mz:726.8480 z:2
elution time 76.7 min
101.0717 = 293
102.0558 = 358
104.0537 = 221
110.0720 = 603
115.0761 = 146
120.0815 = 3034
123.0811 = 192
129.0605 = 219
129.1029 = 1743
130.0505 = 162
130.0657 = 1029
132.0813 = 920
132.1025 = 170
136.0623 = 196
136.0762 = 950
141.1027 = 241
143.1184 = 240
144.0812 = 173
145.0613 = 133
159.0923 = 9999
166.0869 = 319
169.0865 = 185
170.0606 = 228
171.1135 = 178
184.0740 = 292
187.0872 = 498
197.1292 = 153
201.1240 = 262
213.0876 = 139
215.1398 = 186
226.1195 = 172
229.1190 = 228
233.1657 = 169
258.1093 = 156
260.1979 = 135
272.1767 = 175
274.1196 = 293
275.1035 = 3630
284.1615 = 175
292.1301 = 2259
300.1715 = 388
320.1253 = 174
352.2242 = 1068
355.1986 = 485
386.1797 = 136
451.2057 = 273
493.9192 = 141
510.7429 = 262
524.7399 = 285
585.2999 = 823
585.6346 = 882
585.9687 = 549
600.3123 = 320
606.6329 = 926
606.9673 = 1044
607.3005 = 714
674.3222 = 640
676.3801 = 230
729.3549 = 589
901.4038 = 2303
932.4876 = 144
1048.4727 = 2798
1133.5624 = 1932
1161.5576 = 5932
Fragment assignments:
  292.1301 y2 +WS
  386.1797 b3 +NDR
  600.3123 b5 +TI
  729.3549 b6 +E
  901.4038 b8 +GD
  451.2057 b8²⁺
  1048.4727 b9 +F
  524.7399 b9²⁺
  1161.5576 b10 +L
  674.3222 b11²⁺ +W
  274.1196 y2-H2O
  1133.5624 a10
  197.1292 internal TI-H2O
  215.1398 internal TI
  272.1767 internal LW-CO
  300.1715 internal LW
  320.1253 internal GDF
  102.0558 immonium E
  120.0815 immonium F
  159.0923 immonium W
Peptide candidates:
1) NDRTIEGDFLWS (very strong, 99%)
Monoisotopic mass: 1451.6681 Da
Explained intensity: 60%
Cleavages seen: 7 of 11
Protein match: Brevican core protein (Bcan, Q61361)
Measured neutral mass: 1451.681 Da

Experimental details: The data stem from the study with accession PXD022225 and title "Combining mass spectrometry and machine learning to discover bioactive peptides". Material from Mus musculus was analysed. Experimental condition: material: brain; strain: C57BL/KS; genotype: Lepr db/+; health: lean control; time: age 15 weeks. Which protease was used? None; the peptides were measured undigested. The fragmentation method was HCD.